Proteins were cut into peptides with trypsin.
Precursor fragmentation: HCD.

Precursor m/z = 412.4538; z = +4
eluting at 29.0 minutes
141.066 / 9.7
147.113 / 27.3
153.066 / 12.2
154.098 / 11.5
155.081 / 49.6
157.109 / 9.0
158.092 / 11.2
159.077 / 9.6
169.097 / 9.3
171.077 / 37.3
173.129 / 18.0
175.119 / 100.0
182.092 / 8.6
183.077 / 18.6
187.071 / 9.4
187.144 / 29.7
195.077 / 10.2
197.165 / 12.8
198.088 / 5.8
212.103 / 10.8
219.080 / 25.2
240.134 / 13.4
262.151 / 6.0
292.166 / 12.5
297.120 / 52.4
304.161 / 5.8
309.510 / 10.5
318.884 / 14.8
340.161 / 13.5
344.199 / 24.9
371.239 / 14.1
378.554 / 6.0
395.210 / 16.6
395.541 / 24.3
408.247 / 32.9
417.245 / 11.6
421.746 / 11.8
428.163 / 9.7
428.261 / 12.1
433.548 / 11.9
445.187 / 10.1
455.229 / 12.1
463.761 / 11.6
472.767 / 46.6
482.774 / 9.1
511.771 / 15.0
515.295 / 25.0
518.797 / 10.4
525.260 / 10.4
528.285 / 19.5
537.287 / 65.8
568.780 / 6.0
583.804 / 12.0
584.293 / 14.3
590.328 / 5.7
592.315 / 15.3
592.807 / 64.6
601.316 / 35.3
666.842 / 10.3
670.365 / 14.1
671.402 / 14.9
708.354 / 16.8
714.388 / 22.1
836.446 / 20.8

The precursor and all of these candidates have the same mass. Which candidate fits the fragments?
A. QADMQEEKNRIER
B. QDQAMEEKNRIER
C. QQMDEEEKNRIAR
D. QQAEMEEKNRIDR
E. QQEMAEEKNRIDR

Best fit: A
b and y ions matched to peaks: 9 for A, 7 for B, 1 for C, 1 for D and 1 for E.

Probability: 0.99
Annotation:
| m/z | ion |
|---|---|
| 175.119 | y1 |
| 304.161 | y2 |
| 417.245 | y3 |
| 344.199 | y5²⁺ |
| 408.247 | y6²⁺ |
| 472.767 | y7²⁺ |
| 537.287 | y8²⁺ |
| 601.316 | y9²⁺ |
| 666.842 | y10²⁺ |
| 157.109 | y1-H2O |
| 158.092 | y1-NH3 |
| 670.365 | y5-NH3 |
| 463.761 | y7-H2O²⁺ |
| 528.285 | y8-H2O²⁺ |
| 592.315 | y9-H2O²⁺ |
| 592.807 | y9-NH3²⁺ |
| 182.092 | b2-H2O |
| 183.077 | b2-NH3 |
| 297.120 | b3-H2O |
| 428.163 | b4-H2O |
| 159.077 | int AD-CO |
| 187.071 | int AD |
Probable second peptide in the scan: NPALKAQSGPVR (3+, m/z 413.24): b2 212.103, y3 371.239, y4 428.261, y5 515.295, y7 714.388